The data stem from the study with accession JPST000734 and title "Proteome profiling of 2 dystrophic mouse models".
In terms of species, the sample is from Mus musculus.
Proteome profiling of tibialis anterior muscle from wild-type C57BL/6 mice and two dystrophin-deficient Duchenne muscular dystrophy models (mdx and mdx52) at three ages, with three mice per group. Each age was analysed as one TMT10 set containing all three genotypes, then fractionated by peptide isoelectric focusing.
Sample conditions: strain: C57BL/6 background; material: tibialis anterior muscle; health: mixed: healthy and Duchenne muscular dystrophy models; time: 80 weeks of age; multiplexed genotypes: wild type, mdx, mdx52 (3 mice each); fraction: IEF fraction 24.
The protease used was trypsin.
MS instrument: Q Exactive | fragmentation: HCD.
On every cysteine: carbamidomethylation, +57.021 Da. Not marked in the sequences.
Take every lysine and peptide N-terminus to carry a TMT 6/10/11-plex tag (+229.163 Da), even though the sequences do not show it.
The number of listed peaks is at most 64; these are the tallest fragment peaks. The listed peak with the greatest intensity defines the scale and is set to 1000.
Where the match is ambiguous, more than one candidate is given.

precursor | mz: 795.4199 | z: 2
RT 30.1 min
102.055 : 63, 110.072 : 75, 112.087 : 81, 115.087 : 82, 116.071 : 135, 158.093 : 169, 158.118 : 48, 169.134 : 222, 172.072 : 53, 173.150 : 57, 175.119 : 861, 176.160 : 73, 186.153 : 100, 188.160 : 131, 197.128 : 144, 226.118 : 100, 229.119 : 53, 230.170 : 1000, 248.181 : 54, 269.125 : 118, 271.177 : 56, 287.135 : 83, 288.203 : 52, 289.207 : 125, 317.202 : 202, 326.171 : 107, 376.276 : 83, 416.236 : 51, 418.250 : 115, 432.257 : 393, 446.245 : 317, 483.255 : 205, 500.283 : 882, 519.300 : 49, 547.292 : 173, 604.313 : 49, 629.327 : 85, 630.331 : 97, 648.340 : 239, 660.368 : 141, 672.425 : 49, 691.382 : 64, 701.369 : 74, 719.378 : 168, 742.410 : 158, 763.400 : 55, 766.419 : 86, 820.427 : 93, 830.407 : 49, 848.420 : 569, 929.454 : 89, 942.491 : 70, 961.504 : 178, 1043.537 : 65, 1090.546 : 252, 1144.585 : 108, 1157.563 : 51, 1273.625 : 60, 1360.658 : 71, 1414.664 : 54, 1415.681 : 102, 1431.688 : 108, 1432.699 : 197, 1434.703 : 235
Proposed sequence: SETTAEIEPVER (confidence 0.90)
Calculated monoisotopic mass: 1588.8147 Da
Share of listed intensity explained: 71%
Bonds covered: 9 of 11
Organism: Mus musculus
Measured neutral mass: 1588.825 Da
Termini: one end was not made by the enzyme
Fragment matches: y(1) at 175.119; y(4) at 500.283; y(5) at 629.327; y(6) at 742.410; y(8) at 942.491; y(9) at 1043.537; y(10) at 1144.585; y(11) at 1273.625; b(1) at 317.202; b(2) at 446.245; b(3) at 547.292; b(4) at 648.340; b(5) at 719.378; b(6) at 848.420; b(7) at 961.504; b(8) at 1090.546; y(1)-NH3 at 158.093; y(2)-NH3 at 287.135; y(4)-NH3 at 483.255; b(4)-H2O at 630.331; b(5)-H2O at 701.369; b(6)-H2O at 830.407; a(1) at 289.207; a(2) at 418.250; a(3) at 519.300; a(5) at 691.382; a(6) at 820.427; PV-CO internal at 169.134; PV internal at 197.128; VE internal at 229.119; EPV internal at 326.171; imm E at 102.055; imm R-NH3 at 112.087; whole tag at 230.170